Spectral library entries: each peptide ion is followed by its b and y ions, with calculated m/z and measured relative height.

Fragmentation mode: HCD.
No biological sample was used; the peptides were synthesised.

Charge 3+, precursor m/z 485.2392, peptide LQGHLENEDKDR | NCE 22
175.1190 (23) [y_1+],
209.6241 (17) [y_3++],
242.1499 (165) [b_2+],
267.1375 (46) [y_4++],
290.1459 (7) [y_2+],
299.1714 (11) [b_3+],
331.6588 (8) [y_5++],
339.6821 (8) [b_6++],
388.6803 (48) [y_6++],
396.7036 (6) [b_7++],
418.2408 (21) [y_3+],
436.2303 (13) [b_4+],
453.2016 (19) [y_7++],
461.2249 (14) [b_8++],
509.7436 (46) [y_8++],
518.7383 (11) [b_9++],
533.2678 (25) [y_4+],
549.3143 (7) [b_5+],
578.2731 (59) [y_9++],
582.7858 (4) [b_10++],
606.7838 (999) [y_10++],
640.2993 (39) [b_11++],
662.3104 (98) [y_5+],
670.8131 (172) [y_11++],
678.3569 (25) [b_6+],
776.3533 (14) [y_6+],
792.3999 (5) [b_7+],
905.3959 (9) [y_7+],
921.4424 (16) [b_8+],
1018.4800 (9) [y_8+],
1036.4694 (8) [b_9+]

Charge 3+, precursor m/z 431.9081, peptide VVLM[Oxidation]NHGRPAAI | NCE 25
132.1019 (25) [y_1+],
199.1441 (167) [b_2+],
203.1390 (7) [y_2+],
312.2282 (4) [b_3+],
361.2088 (25) [y_7++],
371.2289 (32) [y_4+],
418.2303 (30) [y_8++],
491.7480 (92) [y_9++],
527.3300 (7) [y_5+],
546.2925 (8) [b_10++],
548.2900 (999) [y_10++],
581.8111 (20) [b_11++],
584.3515 (80) [y_6+],
597.8242 (437) [y_11++],
721.4104 (39) [y_7+],
835.4533 (37) [y_8+],
982.4887 (4) [y_9+]

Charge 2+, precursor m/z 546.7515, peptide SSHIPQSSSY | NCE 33
175.0713 (90) [b_2+],
182.0812 (814) [y_1+],
269.1132 (605) [y_2+],
312.1302 (945) [b_3+],
325.6665 (60) [b_6++],
356.1452 (36) [y_3+],
369.1825 (41) [b_7++],
412.6985 (14) [b_8++],
425.2143 (999) [b_4+],
443.1772 (16) [y_4+],
522.2671 (42) [b_5+],
650.3256 (148) [b_6+],
668.2886 (108) [y_6+],
737.3577 (84) [b_7+],
824.3897 (81) [b_8+],
911.4218 (65) [b_9+]

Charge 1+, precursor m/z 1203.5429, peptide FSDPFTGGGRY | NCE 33
338.1823 (5) [y_2+],
350.1347 (6) [b_3+],
509.2467 (8) [y_5+],
610.2944 (8) [y_6+],
695.3035 (8) [b_6+],
752.3250 (5) [b_7+],
809.3464 (6) [b_8+],
854.4155 (999) [y_8+],
969.4424 (10) [y_9+],
1022.4690 (13) [b_10+]

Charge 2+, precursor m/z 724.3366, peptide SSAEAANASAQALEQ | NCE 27
147.0764 (999) [y_1+],
175.0713 (25) [b_2+],
246.1084 (59) [b_3+],
276.1190 (409) [y_2+],
375.1510 (105) [b_4+],
389.2031 (142) [y_3+],
446.1881 (119) [b_5+],
460.2402 (134) [y_4+],
517.2253 (134) [b_6+],
588.2988 (93) [y_5+],
631.2682 (79) [b_7+],
659.3359 (58) [y_6+],
702.3053 (217) [b_8+],
746.3679 (76) [y_7+],
789.3373 (71) [b_9+],
817.4050 (43) [y_8+],
860.3745 (42) [b_10+],
931.4479 (56) [y_9+],
988.4330 (101) [b_11+],
1002.4850 (24) [y_10+],
1059.4701 (270) [b_12+],
1073.5222 (19) [y_11+],
1172.5542 (88) [b_13+],
1301.5968 (68) [b_14+]

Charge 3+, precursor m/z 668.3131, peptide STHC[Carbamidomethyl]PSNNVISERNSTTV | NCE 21
110.0706 (7) [immonium H],
118.0863 (145) [y_1+],
219.1339 (406) [y_2+],
320.1816 (33) [y_3+],
447.2198 (26) [y_8++],
449.6772 (342) [b_8++],
499.2114 (920) [b_9++],
503.7618 (210) [y_9++],
521.2566 (15) [y_5+],
553.2960 (19) [y_10++],
555.7535 (277) [b_10++],
599.2695 (49) [b_11++],
670.2614 (17) [b_6+],
677.3577 (44) [y_6+],
741.8413 (47) [b_13++],
784.3043 (33) [b_7+],
798.8628 (62) [b_14++],
806.4003 (82) [y_7+],
842.3788 (163) [b_15++],
892.9026 (535) [b_16++],
893.4323 (999) [y_8+],
898.3472 (151) [b_8+],
943.4265 (356) [b_17++],
997.4156 (258) [b_9+],
1006.5164 (732) [y_9+],
1105.5848 (27) [y_10+],
1110.4996 (28) [b_10+]

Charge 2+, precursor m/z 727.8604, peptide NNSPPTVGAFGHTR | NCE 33
175.1190 (73) [y_1+],
229.0931 (274) [b_2+],
276.1666 (23) [y_2+],
316.1252 (120) [b_3+],
373.1906 (11) [y_7++],
413.1779 (10) [b_4+],
413.2256 (15) [y_3+],
422.7249 (8) [y_8++],
470.2470 (40) [y_4+],
473.2487 (16) [y_9++],
521.7751 (128) [y_10++],
570.3015 (999) [y_11++],
613.8174 (33) [y_12++],
617.3154 (51) [y_5+],
688.3525 (47) [y_6+],
710.3468 (52) [b_7+],
745.3740 (288) [y_7+],
844.4424 (86) [y_8+],
945.4901 (74) [y_9+],
1042.5428 (344) [y_10+],
1139.5956 (413) [y_11+],
1226.6277 (65) [y_12+]

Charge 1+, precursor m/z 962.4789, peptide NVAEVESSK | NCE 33
147.1128 (82) [y_1+],
214.1186 (676) [b_2+],
234.1448 (133) [y_2+],
285.1557 (466) [b_3+],
321.1768 (497) [y_3+],
414.1983 (999) [b_4+],
450.2195 (546) [y_4+],
513.2667 (269) [b_5+],
549.2878 (507) [y_5+],
642.3093 (112) [b_6+],
678.3304 (247) [y_6+],
729.3414 (58) [b_7+],
749.3676 (370) [y_7+],
848.4360 (56) [y_8+]

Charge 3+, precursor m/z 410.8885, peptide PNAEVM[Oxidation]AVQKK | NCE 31
147.1128 (302) [y_1+],
212.1030 (459) [b_2+],
251.6710 (73) [y_4++],
275.2078 (342) [y_2+],
283.1401 (276) [b_3+],
287.1896 (79) [y_5++],
360.7073 (185) [y_6++],
403.2664 (346) [y_3+],
410.2415 (275) [y_7++],
412.1827 (749) [b_4+],
474.7628 (94) [y_8++],
502.3347 (435) [y_4+],
510.2813 (348) [y_9++],
511.2511 (922) [b_5+],
567.3028 (283) [y_10++],
573.3719 (999) [y_5+],
658.2865 (139) [b_6+],
720.4073 (313) [y_6+],
729.3236 (79) [b_7+],
819.4757 (186) [y_7+],
948.5182 (150) [y_8+]

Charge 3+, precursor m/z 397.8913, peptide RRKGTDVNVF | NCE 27
166.0863 (276) [y_1+],
265.1547 (35) [y_2+],
357.7039 (171) [b_6++],
407.2381 (78) [b_7++],
464.2596 (999) [b_8++],
478.2660 (2) [y_4+],
513.7938 (263) [b_9++],
714.4006 (3) [b_6+],
927.5119 (11) [b_8+]

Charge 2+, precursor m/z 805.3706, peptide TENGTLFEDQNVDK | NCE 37
147.1128 (168) [y_1+],
231.0975 (751) [b_2+],
262.1397 (489) [y_2+],
345.1405 (42) [b_3+],
361.2082 (268) [y_3+],
402.1619 (107) [b_4+],
475.2511 (346) [y_4+],
603.3097 (326) [y_5+],
718.3366 (431) [y_6+],
847.3792 (557) [y_7+],
892.4047 (372) [b_8+],
994.4476 (999) [y_8+],
1107.5317 (476) [y_9+],
1208.5793 (119) [y_10+],
1265.6008 (131) [y_11+],
1379.6438 (94) [y_12+]

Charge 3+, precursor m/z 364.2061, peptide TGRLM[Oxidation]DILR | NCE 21
158.0924 (4) [b_3++],
159.0764 (12) [b_2+],
175.1190 (36) [y_1+],
201.1472 (2) [y_3++],
214.6344 (4) [b_4++],
288.1521 (34) [b_5++],
288.2030 (254) [y_2+],
315.1775 (21) [b_3+],
332.1783 (5) [y_5++],
345.6656 (75) [b_6++],
388.7204 (41) [y_6++],
401.2871 (87) [y_3+],
402.2076 (6) [b_7++],
428.2616 (26) [b_4+],
466.7709 (98) [y_7++],
495.2817 (999) [y_8++],
516.3140 (156) [y_4+],
575.2970 (18) [b_5+],
663.3494 (18) [y_5+],
690.3239 (58) [b_6+],
776.4335 (5) [y_6+]